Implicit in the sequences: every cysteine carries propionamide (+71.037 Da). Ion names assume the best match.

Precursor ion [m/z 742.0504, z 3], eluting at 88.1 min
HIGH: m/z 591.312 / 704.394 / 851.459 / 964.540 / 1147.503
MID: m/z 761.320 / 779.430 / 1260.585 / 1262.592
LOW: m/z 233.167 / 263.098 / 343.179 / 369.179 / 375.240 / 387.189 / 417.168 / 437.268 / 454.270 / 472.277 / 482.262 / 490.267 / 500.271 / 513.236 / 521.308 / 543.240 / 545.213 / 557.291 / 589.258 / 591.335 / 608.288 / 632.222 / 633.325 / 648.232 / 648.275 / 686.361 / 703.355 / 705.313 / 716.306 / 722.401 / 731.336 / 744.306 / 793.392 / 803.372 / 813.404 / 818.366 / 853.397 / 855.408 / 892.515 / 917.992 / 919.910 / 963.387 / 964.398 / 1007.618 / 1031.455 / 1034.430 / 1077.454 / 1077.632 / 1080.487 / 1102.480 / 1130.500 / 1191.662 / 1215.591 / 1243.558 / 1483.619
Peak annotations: 851.459 = y7+ | 964.540 = y8+ | 591.312 = y5+ | 704.394 = y6+ | 1147.503 = b11+ | 1260.585 = b12+ | 1077.632 = y9+ | 490.267 = y4+ | 818.366 = b8+ | 387.189 = b4+ | 731.336 = b7+ | 369.179 = b4-H2O+ | 1130.500 = b11-NH3+ | 500.271 = b5+ | 1243.558 = b12-NH3+ | 557.291 = b6+ | 482.262 = b5-H2O+ | 472.277 = a5+ | 375.240 = y3+ | 1191.662 = y10+
Ranked matches: {"IADSIGCSTNNILFLTDVTR": 0.99}
Modified residues: only the fixed ones; Calculated monoisotopic mass: 2223.1205 Da; Precursor mass error: +4.0 ppm; Protein: Enolase-phosphatase E1 (ENOPH1, Q9UHY7); Precursor neutral mass: 2223.129 Da; Residues whose order the peaks leave open: I1-S4, T9-N10, V18-R20

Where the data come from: The biological source of the sample is Homo sapiens. Sample conditions: material: cerebral cortex; clinical group: chronic traumatic encephalopathy; extract: sarkosyl-insoluble fraction. Protease used: trypsin. MS used: timsTOF Pro.